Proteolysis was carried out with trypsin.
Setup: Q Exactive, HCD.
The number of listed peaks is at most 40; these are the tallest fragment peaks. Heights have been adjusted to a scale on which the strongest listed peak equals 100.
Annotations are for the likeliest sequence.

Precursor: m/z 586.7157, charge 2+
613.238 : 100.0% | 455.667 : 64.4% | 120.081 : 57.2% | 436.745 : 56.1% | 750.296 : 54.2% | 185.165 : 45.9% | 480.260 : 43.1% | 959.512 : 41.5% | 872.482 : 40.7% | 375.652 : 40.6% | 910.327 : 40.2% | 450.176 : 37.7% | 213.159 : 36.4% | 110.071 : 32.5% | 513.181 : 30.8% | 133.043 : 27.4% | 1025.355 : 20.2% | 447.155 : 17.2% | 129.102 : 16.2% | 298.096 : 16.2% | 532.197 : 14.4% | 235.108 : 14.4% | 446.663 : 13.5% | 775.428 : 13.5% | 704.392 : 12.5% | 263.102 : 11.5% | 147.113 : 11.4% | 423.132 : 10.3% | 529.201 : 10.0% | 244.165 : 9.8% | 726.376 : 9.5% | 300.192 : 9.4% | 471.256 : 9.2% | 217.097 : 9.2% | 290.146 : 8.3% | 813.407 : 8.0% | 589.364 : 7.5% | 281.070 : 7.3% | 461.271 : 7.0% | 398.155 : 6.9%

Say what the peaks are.
290.146: y2, 450.176: y3, 613.238: y4, 750.296: y5, 375.652: y5++, 910.327: y6, 455.667: y6++, 1025.355: y7, 513.181: y7++, 263.102: b2, 423.132: b3, 446.663: y6-H2O++, 447.155: y6-NH3++, 235.108: a2, 298.096: internal-C[+57.0215]H, 110.071: H immonium, 120.081: F immonium, 133.043: C(cam) immonium

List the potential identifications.
FDC[+57.0215]HYC[+57.0215]RD
Estimated confidence: 99%

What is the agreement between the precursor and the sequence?
From the calculated m/z, 586.7160, an error of -0.6 ppm follows.

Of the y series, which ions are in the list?
y2, y3, y4, y5, y6 and y7.

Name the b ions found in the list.
b2 and b3.

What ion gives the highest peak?
The signal at m/z 613.238 corresponds to y4, namely the last 4 residues (YCRD), charge 1+.